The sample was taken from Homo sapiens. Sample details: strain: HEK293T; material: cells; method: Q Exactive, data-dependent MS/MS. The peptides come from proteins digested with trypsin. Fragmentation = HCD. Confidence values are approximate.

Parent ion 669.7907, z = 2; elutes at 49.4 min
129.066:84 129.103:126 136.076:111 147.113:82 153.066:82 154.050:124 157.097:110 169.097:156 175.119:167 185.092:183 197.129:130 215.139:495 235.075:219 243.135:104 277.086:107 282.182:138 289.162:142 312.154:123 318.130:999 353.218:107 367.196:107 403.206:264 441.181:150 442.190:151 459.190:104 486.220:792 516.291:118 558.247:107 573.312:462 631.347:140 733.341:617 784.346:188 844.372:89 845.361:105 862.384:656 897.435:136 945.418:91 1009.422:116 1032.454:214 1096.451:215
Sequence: ELSM(ox)EC(cam)GLNNR [near certain]
Modified residues: oxidation on M4 and carbamidomethylation on C6
Elemental formula: C51H87N17O21S2
Mass error: -2.6 ppm
Bond coverage: 9 of 10
Source protein: Tuberin (TSC2, P49815)
Measured neutral mass: 1337.567 Da
Residues whose order the peaks leave open: E1-L2
Ions assigned: 862.384 -> y7 | 733.341 -> y6 | 215.139 -> a2 | 573.312 -> y5 | 403.206 -> y3 | 235.075 -> int SM(ox) | 1096.451 -> y9 | 1032.454 -> y9-CH4SO | 175.119 -> y1 | 289.162 -> y2 | 312.154 -> b3-H2O | 516.291 -> y4 | 1009.422 -> y8 | 277.086 -> int M(ox)E | 845.361 -> y7-NH3 | 243.135 -> b2 | 459.190 -> b4-H2O | 945.418 -> y8-CH4SO | 844.372 -> y7-H2O